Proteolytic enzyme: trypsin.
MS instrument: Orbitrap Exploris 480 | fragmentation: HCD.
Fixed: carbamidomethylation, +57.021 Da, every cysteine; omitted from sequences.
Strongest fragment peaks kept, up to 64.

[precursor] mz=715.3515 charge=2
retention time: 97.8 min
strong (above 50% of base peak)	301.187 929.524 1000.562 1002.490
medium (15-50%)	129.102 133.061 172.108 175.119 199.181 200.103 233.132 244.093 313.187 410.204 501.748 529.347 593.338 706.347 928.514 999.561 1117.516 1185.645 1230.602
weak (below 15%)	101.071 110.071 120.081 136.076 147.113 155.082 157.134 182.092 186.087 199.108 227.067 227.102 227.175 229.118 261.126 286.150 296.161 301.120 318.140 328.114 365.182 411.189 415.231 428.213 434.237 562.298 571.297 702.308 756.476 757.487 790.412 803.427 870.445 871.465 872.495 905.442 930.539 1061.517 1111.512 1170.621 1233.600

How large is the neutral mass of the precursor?
It comes to 1428.688 Da, via (m/z − 1.00728) × 2.

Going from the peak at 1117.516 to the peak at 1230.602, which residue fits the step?
The distance between the peaks is 113.086, which fits the residue mass of leucine or isoleucine (L/I), 113.084.

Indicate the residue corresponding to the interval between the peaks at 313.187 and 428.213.
Observed 115.026, residue mass 115.027, matched to aspartate (D).

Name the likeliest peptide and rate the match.
  QALDPDDIFNPGK (0.99)

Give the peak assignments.
101.071 = a1, 120.081 = Imm-F, 129.102 = y1-H2O, 147.113 = y1, 155.082 = internal PG, 172.108 = a2, 182.092 = b2-H2O, 200.103 = b2, 229.118 = internal LD, 296.161 = b3-NH3, 301.187 = y3, 313.187 = b3, 328.114 = internal DPD, 410.204 = b4-H2O, 411.189 = b4-NH3, 415.231 = y4, 428.213 = b4, 501.748 = y9^2, 562.298 = y5, 702.308 = internal PDDIFN, 706.347 = prec-H2O^2, 790.412 = y7, 905.442 = y8, 1002.490 = y9, 1111.512 = b10-H2O, 1117.516 = y10, 1230.602 = y11

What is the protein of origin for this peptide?
D-lactate dehydrogenase (cytochrome) (RL3261, Q1ME77, Rhizobium johnstonii), residues 453 to 465; it is shared, with other genes numbering 13.

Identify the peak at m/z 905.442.
For m/z 905.442, the assignment is y8: the last 8 residues (DDIFNPGK), charge 1+.

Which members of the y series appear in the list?
y1, y3, y4, y5, y7, y8, y9, y10 and y11.

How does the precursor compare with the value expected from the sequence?
Theory gives m/z 715.3515; the error is then 0.0 ppm.